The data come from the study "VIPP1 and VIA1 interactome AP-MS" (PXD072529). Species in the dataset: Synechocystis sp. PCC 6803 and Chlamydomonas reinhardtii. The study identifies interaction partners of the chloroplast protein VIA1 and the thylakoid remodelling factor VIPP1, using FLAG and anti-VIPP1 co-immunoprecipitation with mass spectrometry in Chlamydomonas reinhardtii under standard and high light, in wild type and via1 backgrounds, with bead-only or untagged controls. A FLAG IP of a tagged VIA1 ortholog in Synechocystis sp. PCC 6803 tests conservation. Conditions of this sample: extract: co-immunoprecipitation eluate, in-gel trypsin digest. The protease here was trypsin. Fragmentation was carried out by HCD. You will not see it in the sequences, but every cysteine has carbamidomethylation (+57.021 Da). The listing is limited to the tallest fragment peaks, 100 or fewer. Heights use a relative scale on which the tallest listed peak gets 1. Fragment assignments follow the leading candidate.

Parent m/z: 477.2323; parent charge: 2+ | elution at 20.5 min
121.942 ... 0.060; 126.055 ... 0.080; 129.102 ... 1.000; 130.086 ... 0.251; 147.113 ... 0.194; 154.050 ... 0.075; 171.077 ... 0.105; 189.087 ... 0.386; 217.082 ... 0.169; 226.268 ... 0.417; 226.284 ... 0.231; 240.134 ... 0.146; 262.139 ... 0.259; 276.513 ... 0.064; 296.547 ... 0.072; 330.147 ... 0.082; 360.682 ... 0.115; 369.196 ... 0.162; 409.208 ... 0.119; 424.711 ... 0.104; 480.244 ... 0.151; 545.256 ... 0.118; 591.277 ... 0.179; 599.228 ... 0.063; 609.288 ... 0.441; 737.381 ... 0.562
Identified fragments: 129.102 is y1-18 | 737.381 is y6 | 609.288 is y5 | 189.087 is a2 | 262.139 is y2 | 130.086 is y1-17 | 147.113 is y1 | 591.277 is y5-18 | 217.082 is b2 | 369.196 is y6^2+ | 480.244 is y4 | 409.208 is y3 | 545.256 is b5 | 360.682 is y6-17^2+ | 424.711 is y7-18^2+
Candidate: SEKEAFDK
ID confidence: 99%
PTMs: none | Elemental formula: C41H64N10O16 | Theoretical neutral mass: 952.4502 Da | Precursor error: -0.1 ppm | Bond coverage: 6 of 7 | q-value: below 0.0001 | Source protein: Carbamoyl phosphate synthase arginine-specific large chain, chloroplastic (CHLRE_08g358580v5, A0A2K3DGA4) | Stretches of unproven order: S1-E2